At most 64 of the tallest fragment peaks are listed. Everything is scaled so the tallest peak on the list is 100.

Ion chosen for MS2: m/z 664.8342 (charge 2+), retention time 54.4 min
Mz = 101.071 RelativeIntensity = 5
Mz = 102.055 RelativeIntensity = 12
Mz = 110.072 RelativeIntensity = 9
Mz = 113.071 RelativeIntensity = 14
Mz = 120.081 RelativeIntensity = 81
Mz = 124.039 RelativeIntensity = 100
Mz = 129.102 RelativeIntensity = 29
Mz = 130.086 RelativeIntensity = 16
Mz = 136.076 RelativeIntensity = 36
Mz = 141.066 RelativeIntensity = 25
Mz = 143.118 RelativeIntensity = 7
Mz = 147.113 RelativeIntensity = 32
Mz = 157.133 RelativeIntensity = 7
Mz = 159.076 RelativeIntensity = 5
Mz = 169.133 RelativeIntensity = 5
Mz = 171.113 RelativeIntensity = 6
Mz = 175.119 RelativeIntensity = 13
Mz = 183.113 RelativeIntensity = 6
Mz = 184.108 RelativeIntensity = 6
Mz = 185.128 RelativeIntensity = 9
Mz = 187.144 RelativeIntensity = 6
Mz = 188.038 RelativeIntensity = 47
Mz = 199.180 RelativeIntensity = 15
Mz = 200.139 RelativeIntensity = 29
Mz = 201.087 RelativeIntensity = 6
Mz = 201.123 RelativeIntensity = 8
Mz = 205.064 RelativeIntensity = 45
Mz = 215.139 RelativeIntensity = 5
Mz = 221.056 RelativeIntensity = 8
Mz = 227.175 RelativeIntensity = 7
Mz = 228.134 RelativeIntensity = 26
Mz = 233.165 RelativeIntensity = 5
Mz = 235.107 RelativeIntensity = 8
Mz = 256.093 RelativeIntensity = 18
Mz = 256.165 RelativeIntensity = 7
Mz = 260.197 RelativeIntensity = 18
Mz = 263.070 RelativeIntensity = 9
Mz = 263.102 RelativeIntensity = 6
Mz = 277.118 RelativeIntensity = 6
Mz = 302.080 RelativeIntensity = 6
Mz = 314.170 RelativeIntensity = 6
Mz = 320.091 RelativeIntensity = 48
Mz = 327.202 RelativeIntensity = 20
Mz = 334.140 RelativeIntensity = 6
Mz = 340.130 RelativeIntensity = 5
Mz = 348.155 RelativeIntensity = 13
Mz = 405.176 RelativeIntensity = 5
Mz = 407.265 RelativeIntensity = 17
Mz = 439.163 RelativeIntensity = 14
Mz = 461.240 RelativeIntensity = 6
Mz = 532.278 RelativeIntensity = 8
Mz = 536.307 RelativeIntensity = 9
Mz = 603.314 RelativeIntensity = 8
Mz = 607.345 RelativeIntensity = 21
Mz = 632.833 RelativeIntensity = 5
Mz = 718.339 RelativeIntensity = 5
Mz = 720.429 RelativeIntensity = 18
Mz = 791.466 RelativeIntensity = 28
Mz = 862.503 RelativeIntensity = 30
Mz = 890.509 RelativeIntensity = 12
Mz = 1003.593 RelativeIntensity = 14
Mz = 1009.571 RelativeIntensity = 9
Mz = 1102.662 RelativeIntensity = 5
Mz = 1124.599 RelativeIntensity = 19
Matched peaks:
  147.11 y1 +K
  260.20 y2 +I
  407.27 y3 +F
  536.31 y4 +E
  607.35 y5 +A
  720.43 y6 +L
  791.47 y7 +A
  862.50 y8 +A
  1009.57 y9 +F
  1124.60 y10 +D
  205.06 b2 +GM[Oxidation]
  320.09 b3 +D
  129.10 y1-18
  130.09 y1-17
  141.07 b2-64
  256.09 b3-64
  302.08 b3-18
  632.83 p-64^2
  256.17 int(AAL)
  314.17 int(LAE)
  327.20 int(AALA)
  334.14 int(DFA)
  348.16 int(AEF)
  405.18 int(DFAA)
  461.24 int(LAEF)
  102.06 imm(E)
  120.08 imm(F)
Putative peptide: GM[Oxidation]DFAALAEFIK
Estimated confidence: 99%
Mods: oxidation on M2; Elemental formula: C61H93N13O18S; Monoisotopic mass: 1327.6482 Da; Error: +4.2 ppm; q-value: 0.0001; From protein: UDP-N-acetylmuramoylalanine--D-glutamate ligase (murD, B5Y8C5); Position in protein: 348-359; Organism: Coprothermobacter proteolyticus; Stretches of unproven order: G1-M2

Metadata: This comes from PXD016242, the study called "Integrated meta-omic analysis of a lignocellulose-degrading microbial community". Recorded for this sample: organism: SEM1b microbial consortium (Ruminiclostridium thermocellum, Coprothermobacter proteolyticus, Methanothermobacter thermautotrophicus and others); material: cells from culture; medium: spruce cellulose medium; time: 23 h. Protein digestion was performed with trypsin. For these measurements the instrument was Q Exactive and fragmentation was done by HCD.